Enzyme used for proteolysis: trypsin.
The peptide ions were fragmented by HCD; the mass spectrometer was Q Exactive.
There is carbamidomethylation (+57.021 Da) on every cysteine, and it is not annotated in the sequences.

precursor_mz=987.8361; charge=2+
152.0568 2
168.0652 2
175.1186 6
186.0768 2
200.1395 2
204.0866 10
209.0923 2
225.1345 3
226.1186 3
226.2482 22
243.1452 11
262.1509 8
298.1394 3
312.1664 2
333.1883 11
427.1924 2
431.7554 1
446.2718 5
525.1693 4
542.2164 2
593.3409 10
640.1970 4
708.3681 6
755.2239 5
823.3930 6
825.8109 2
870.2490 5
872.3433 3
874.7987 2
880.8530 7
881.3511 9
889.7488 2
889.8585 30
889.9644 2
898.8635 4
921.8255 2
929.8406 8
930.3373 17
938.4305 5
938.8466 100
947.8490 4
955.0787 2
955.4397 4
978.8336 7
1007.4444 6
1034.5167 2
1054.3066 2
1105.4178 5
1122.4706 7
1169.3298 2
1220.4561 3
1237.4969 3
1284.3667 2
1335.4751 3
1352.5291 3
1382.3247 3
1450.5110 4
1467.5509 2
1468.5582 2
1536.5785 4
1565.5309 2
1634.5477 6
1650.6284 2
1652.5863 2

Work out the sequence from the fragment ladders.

The neutral mass calculated from the precursor m/z 987.8361 and charge 2+ is 1973.658 Da.

y series (read from the C-terminus; start 19.018, water plus a proton):
y1 175.1186: +156.1008 = R
y2 262.1509: +87.0323 = S
y3 333.1883: +71.0374 = A
y4 446.2718: +113.0835 = L/I
y5 593.3409: +147.0691 = F
y6 708.3681: +115.0272 = D
y7 823.3930: +115.0249 = D
y8 938.4305: +115.0375 = D
y9 1105.4178: +166.9873 = S(+79.97)
y10 1220.4561: +115.0383 = D
y11 1335.4751: +115.0190 = D
y12 1450.5110: +115.0359 = D
y13 1565.5309: +115.0199 = D
The gap from the last y ion to the whole peptide (MH+) is 409.13, which corresponds to an unread stretch

b series, N-terminal end first, starting from the mass of a proton (1.007):
b2 243.1452: +242.1379 = a gap, perhaps E + L/I, or K + N
b ion 525.1693: +282.0241 = an unread stretch
b ion 640.1970: +115.0277 = D
b ion 755.2239: +115.0269 = D
b ion 870.2490: +115.0251 = D
b ion 1382.3247: +512.0757 = an unread stretch

Joining the ladders at b 243.1452 and y 1565.5309: 167.00 = S(+79.97)

Putting the steps together: (242.1379 Da)S[Phospho]DDDDS[Phospho]DDDFLASR. This is not a full sequence. Read L as L or I.

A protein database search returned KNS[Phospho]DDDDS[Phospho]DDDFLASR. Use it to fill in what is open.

242.1379 Da is KN, whose residues add up to 242.138.
Its calculated mass is 1973.657 Da, and the precursor gives 1973.658.

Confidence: 99%
Fragment assignments: y1 (175.1186); y2 (262.1509); y3 (333.1883); y4 (446.2718); y5 (593.3409); y6 (708.3681); y7 (823.3930); y8 (938.4305); y9 (1105.4178); y10 (1220.4561); y11 (1335.4751); y12 (1450.5110); y13 (1565.5309); b2 (243.1452); b4 (525.1693); b5 (640.1970); b6 (755.2239); b7 (870.2490); b11 (1382.3247); y9-H3PO4 (1007.4444); y10-H3PO4 (1122.4706); y11-H3PO4 (1237.4969); y12-H3PO4 (1352.5291); y13-H3PO4 (1467.5509); y14-H3PO4 (1634.5477); y15-H3PO4++ (874.7987); b2-H2O (225.1345); b2-NH3 (226.1186); b3-H3PO4 (312.1664); b4-H3PO4 (427.1924); b5-H3PO4 (542.2164); b9-H3PO4 (1054.3066); b10-H3PO4 (1169.3298); b11-H3PO4 (1284.3667); p-H3PO4++ (938.8466); p-H2O++ (978.8336); y13-H3PO4 isotope (1468.5582)